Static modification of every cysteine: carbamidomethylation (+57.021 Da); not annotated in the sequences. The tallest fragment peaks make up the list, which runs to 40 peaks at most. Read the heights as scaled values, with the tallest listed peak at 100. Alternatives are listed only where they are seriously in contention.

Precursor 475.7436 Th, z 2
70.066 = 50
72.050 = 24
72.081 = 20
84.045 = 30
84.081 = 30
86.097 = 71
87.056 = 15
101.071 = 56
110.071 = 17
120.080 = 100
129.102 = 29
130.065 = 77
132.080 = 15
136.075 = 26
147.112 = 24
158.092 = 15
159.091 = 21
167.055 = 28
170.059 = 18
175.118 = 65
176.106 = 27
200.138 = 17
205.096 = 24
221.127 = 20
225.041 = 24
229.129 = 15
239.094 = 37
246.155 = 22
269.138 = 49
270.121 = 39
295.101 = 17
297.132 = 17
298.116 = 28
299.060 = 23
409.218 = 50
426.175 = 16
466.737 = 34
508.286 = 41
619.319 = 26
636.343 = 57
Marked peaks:
72.081,Imm-V
84.045,Imm-Q-NH3
101.071,a1
136.075,Imm-Y
158.092,y1-NH3
159.091,Imm-W
175.118,y1
229.129,y2-NH3
246.155,y2
297.132,b2-H2O
298.116,b2-NH3
409.218,y3
426.175,b3-NH3
466.737,precursor-H2O^2+
508.286,y4
619.319,y5-NH3
636.343,y5
Candidate: QWQVYAR
Conf.: 99%
Other possibilities: none
Elemental formula: C44H63N13O11; Monoisotopic mass: 949.4770 Da; Precursor mass error: -4.6 ppm; Bonds covered: 5 of 6; Protein: Putative Vitamin B12 transporter BtuB (NITMOv2_1830, A0A0K2GBC1); Residues: 638-644; Measured neutral mass: 949.473 Da; Order not fixed by the main ion series: Q1-W2

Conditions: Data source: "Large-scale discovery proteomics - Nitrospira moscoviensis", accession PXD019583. Sample species: Nitrospira moscoviensis. Conditions of this sample: run type: fraction series; strain: M-1; genome: NZ_CP011801.1; material: cells; medium: NOB mineral salts medium with nitrite; setting: membrane bioreactor, steady state; extract: soluble protein fraction, high pH reversed-phase fractionated; fraction: high pH fraction 4. Digestion protease: trypsin. Instrument = Q Exactive.